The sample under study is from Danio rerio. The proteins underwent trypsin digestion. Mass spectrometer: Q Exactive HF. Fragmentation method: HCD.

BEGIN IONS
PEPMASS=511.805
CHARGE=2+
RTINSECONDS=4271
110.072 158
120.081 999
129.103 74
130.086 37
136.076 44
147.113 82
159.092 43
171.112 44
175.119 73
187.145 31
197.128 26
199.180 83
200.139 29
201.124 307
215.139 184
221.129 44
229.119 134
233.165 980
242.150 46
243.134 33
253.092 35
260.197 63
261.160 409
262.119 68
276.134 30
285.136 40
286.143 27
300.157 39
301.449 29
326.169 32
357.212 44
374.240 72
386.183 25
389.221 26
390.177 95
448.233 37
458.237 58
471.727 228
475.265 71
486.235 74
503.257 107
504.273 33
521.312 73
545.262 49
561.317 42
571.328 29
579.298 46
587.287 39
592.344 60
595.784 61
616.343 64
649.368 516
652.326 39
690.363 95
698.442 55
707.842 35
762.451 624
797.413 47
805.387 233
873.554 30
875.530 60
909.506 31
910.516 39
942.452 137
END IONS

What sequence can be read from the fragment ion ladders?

The precursor ion (m/z 511.805, charge 2+) has a neutral mass of 1021.595 Da.

y series, reading in from the C-terminus, initial value water plus a proton (19.018):
y1 147.113: +128.095 = K
y2 260.197: +113.084 = L/I
y4 521.312: +261.115 = a gap (could be F + N, in either order)
y5 592.344: +71.032 = A
y7 762.451: +170.107 = a gap (could be A + V, or G + L/I, in either order)
y8 875.530: +113.079 = L/I
Difference between MH+ and the last y ion: 147.07 = F

b ions, from the N-terminus, starting at a proton (1.007):
b2 261.160: +260.153 = a gap (could be F + L/I, in either order)
b3 374.240: +113.080 = L/I
b ion 649.368: +275.128 = a gap (could be F + Q, or K + M(+15.99), in either order)
Delta mass, final b ion to full peptide (MH+ minus water): 355.22 = a stretch of undetermined residues

Between the cleavages of b 374.240 and y 592.344, by the precursor mass: 57.03 = G
Between the cleavages of b 649.368 and y 521.312, by the precursor mass: 147.07 = F
Between the cleavages of b 649.368 and y 260.197, by the precursor mass: 114.04 = N

The peptide that matches is FLIGAFNIK, with a calculated mass of 1021.596 Da. The mass differences alone cannot distinguish L from I.

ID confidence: secure, 99%
Assignments:
m/z 120.08: F immonium
m/z 233.17: a2
m/z 762.45: y7
m/z 649.37: b6
m/z 261.16: b2
m/z 390.18: internal GAFN
m/z 147.11: y1
m/z 129.10: y1-H2O
m/z 521.31: y4
m/z 374.24: b3
m/z 262.12: internal FN
m/z 260.20: y2
m/z 592.34: y5
m/z 875.53: y8
m/z 242.15: internal IGA
m/z 171.11: internal IG
m/z 357.21: y3-NH3
m/z 130.09: y1-NH3
m/z 504.27: y4-NH3
m/z 276.13: internal GAF
m/z 389.22: internal IGAF